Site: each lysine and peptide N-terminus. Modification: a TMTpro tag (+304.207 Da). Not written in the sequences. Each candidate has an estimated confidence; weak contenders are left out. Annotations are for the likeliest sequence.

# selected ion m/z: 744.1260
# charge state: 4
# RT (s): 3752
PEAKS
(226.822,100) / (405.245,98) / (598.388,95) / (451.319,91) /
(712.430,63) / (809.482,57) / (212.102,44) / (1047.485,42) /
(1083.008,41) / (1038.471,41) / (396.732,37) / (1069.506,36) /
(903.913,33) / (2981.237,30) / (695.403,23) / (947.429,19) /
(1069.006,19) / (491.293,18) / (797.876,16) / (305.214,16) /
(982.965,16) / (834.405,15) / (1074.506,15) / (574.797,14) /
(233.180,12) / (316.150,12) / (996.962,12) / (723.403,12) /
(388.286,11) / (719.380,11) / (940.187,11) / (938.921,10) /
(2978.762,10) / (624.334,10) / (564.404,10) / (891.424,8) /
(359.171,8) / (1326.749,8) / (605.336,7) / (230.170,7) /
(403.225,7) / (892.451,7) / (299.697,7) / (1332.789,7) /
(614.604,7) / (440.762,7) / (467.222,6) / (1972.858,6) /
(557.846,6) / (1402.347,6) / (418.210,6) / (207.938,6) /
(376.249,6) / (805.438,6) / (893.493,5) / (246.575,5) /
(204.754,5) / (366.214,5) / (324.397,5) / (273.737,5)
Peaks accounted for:
451.319 → y1
598.388 → y2
299.697 → y2²⁺
712.430 → y3
809.482 → y4
405.245 → y4²⁺
440.762 → y5²⁺
491.293 → b1
605.336 → b3
719.380 → b4
834.405 → b5
891.424 → b6
797.876 → b12²⁺
903.913 → b14²⁺
947.429 → b15²⁺
996.962 → b16²⁺
1047.485 → b17²⁺
1083.008 → b18²⁺
695.403 → y3-NH3
396.732 → y4-NH3²⁺
938.921 → b15-NH3²⁺
212.102 → int. PN
359.171 → int. PNF
305.214 → whole tag
Sequence: WGGNDGSTEETRPDSVTAPNFK
P(correct): 0.99
Theoretical neutral mass: 2972.4761 Da | Explained intensity: 62% | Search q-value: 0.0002 | Protein match: Lipoprotein (Bd1248, Q6MNK3) | Residues: 181-202 | Organism: Bdellovibrio bacteriovorus | Order taken from the database: S7-R12, P13-D14

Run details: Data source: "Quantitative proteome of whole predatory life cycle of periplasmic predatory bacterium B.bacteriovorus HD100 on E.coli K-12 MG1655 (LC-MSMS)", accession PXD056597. Derived from Bdellovibrio bacteriovorus HD100. Sample conditions: strain: HD100 and K-12 MG1655; material: cell pellet; genotype: wild type; medium: Ca/HEPES buffer. Enzymatic digestion was performed using trypsin. Instrument | Orbitrap Fusion Lumos.